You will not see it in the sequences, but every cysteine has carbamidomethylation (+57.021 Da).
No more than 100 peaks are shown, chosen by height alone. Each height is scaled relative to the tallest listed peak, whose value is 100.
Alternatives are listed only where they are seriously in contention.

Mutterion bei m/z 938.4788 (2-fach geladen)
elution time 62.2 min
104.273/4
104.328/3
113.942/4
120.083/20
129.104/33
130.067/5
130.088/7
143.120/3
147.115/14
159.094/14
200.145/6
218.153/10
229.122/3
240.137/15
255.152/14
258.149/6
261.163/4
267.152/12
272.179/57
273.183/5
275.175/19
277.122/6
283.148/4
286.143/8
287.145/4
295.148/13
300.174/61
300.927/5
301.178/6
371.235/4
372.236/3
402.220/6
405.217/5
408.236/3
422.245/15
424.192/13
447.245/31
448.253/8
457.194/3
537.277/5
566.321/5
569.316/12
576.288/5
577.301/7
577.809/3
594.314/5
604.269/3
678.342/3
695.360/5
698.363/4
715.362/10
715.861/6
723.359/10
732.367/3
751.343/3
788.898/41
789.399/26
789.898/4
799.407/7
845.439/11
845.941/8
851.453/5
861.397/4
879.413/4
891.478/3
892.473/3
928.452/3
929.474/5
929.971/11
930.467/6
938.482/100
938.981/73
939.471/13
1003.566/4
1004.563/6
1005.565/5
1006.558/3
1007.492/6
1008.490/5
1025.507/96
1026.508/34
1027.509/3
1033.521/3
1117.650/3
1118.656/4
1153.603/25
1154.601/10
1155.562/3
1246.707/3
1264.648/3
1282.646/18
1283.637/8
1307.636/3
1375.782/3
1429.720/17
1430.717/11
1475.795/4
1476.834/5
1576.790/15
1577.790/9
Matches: {"WLFFEKPETEFFGAK": 0.99}
Modified residues: none | Calculated mass: 1874.9243 Da | Intensity explained: 84% | Cleavages seen: 14 of 14 | From protein: Aldehyde-alcohol dehydrogenase (adhE, A0AAW9JXB7) | Protein positions: 566-580 | Cleavage: one end was not made by the enzyme
Identified fragments: 147.115 y1, 218.153 y2, 275.175 y3, 422.245 y4, 569.316 y5, 698.363 y6, 799.407 y7, 928.452 y8, 1025.507 y9, 1153.603 y10, 577.301 y10++, 1282.646 y11, 1429.720 y12, 715.362 y12++, 1576.790 y13, 788.898 y13++, 845.439 y14++, 300.174 b2, 447.245 b3, 594.314 b4, 723.359 b5, 851.453 b6, 1307.636 b10, 129.104 y1-H2O, 130.088 y1-NH3, 258.149 y3-NH3, 405.217 y4-NH3, 1007.492 y9-H2O, 272.179 a2, 566.321 a4, 695.360 a5, 929.474 precursor-H2O++, 929.971 precursor-NH3++, 938.482 precursor++, 261.163 int LF, 267.152 int FF-CO, 277.122 int FE, 295.148 int FF, 408.236 int LFF, 424.192 int FFE, 537.277 int LFFE, 604.269 int PETEF, 751.343 int PETEFF, 120.083 immonium F, 159.094 immonium W, 273.183 a2 M+1, 301.178 b2 M+1, 448.253 b3 M+1, 715.861 y12++ M+1, 789.399 y13++ M+1, 789.898 y13++ M+2, 845.941 y14++ M+1, 930.467 precursor-NH3++ M+1, 938.981 precursor++ M+1, 1008.490 y9-H2O M+1, 1026.508 y9 M+1, 1027.509 y9 M+2, 1154.601 y10 M+1, 1430.717 y12 M+1, 1577.790 y13 M+1

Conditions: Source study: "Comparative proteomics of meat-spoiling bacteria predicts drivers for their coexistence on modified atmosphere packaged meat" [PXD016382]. Recorded for this sample: material: bacterial cells; medium: meat simulation medium; time: exponential growth phase. Proteins were cut into peptides with trypsin. Instrument and fragmentation method: Q Exactive HF-X, HCD.